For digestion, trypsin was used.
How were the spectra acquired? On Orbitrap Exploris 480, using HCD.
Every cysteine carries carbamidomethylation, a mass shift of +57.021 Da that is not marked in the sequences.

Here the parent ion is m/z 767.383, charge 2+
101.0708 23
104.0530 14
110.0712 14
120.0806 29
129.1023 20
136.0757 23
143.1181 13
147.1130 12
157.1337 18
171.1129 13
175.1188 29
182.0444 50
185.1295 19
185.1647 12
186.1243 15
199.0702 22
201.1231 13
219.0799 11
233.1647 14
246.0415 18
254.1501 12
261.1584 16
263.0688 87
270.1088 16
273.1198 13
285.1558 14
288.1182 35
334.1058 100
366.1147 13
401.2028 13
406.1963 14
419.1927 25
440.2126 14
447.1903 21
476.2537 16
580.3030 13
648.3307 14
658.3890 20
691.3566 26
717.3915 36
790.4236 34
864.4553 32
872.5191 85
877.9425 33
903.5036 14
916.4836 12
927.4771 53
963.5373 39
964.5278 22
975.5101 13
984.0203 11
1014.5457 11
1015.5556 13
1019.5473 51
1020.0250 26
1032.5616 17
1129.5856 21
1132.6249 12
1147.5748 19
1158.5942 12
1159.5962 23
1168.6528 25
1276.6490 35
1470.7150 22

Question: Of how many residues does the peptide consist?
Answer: 15 amino acid residues.

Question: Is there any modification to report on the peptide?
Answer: No, there is none to report.

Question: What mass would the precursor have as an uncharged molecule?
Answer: Taking the proton mass 1.00728 off the m/z and then multiplying by 2 gives 1532.751 Da.

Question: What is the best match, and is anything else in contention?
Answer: GETVDEIVGAVASMR (0.99)

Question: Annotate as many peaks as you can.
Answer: 175.1188 y1 +R, 691.3566 y7, 790.4236 y8 +V, 903.5036 y9 +I, 1032.5616 y10 +E, 1147.5748 y11 +D, 288.1182 b3 +GET, 1014.5457 y10-H2O, 270.1088 b3-H2O, 104.0530 imm(M), 1015.5556 y10-H2O 13C